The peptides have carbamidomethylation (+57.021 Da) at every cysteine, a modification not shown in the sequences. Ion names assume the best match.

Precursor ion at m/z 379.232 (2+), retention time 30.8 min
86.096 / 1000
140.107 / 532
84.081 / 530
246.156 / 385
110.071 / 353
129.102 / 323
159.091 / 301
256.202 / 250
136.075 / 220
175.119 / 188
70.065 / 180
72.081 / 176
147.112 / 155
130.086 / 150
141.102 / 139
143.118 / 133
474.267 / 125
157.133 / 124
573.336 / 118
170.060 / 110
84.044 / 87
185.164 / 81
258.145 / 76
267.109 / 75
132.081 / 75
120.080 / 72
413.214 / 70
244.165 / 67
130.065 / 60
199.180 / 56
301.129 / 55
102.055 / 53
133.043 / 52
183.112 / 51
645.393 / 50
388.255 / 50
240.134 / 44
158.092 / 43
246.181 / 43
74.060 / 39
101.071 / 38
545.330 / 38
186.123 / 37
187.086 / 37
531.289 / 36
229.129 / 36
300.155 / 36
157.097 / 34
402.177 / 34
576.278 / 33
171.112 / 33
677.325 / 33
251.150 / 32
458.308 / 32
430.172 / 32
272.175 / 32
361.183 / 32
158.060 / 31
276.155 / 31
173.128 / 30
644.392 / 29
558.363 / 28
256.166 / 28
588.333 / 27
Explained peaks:
84.081	imm. K-NH3
129.102	y1-H2O
130.086	y1-NH3
147.112	y1
157.133	a1
258.145	y3-NH3
573.336	y6
Top hit: K[Propionyl]GK[Propionyl]GGAK
Reliability: 0.30
Close rivals: IIGNNVK, 0.15
The fragments do not clearly separate these candidates.

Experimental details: Species in the dataset: Escherichia coli and Homo sapiens. Experimental condition: strain: A549; material: cells; treatment: no fixation; dose: 1 mM labeling reagent; time: 30 min labeling; medium: Ham's F-12K with 10% FBS. Proteins were cut into peptides with trypsin. The mass spectrometer used was Orbitrap Eclipse, with HCD as the fragmentation method.